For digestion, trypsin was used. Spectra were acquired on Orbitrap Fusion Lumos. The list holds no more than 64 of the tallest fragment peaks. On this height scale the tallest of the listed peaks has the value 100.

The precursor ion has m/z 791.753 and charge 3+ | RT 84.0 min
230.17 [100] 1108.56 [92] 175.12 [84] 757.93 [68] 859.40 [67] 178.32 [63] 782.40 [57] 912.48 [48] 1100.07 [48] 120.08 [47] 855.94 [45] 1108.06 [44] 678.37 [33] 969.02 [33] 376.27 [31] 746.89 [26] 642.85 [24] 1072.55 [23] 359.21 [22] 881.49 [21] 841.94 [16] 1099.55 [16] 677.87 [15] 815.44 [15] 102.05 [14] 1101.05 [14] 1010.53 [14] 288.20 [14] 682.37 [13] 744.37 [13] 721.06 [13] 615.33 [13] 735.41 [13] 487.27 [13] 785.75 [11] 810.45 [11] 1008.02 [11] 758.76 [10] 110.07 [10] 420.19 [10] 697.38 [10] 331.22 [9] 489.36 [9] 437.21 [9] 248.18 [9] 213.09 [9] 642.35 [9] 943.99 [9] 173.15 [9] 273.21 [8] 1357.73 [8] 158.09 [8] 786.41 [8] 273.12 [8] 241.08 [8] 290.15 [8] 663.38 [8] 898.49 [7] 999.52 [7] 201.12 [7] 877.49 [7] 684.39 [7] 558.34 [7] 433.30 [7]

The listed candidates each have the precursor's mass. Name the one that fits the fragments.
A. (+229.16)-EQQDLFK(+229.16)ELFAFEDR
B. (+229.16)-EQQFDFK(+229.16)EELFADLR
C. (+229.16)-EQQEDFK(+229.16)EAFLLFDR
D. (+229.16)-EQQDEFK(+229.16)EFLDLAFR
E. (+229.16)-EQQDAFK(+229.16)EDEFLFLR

Option C, (+229.16)-EQQEDFK(+229.16)EAFLLFDR. Looking at matched b and y ions, we get 8 for A, 8 for B, 24 for C, 14 for D and 8 for E.

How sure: very strong
Peak annotations:
ion	m/z
imm. E	102.05
imm. F	120.08
y_1-NH3	158.09
y_1	175.12
whole tag	230.17
y_2-NH3	273.12
y_2	290.15
a_1	331.22
b_1	359.21
y_3-NH3	420.19
y_3	437.21
b_2	487.27
int K(+229.16)EA	558.34
b_3	615.33
y_5	663.38
b_7 2+	682.37
y_9 2+	684.39
b_4	744.37
b_8 2+	746.89
y_10 2+	757.93
b_9 2+	782.40
parent-H2O 3+	785.75
y_6	810.45
y_11 2+	815.44
b_10 2+	855.94
b_5	859.40
y_7	881.49
b_11 2+	912.48
y_13 2+	943.99
b_12 2+	969.02
y_14-NH3 2+	999.52
y_14 2+	1008.02
y_8	1010.53
b_14 2+	1100.07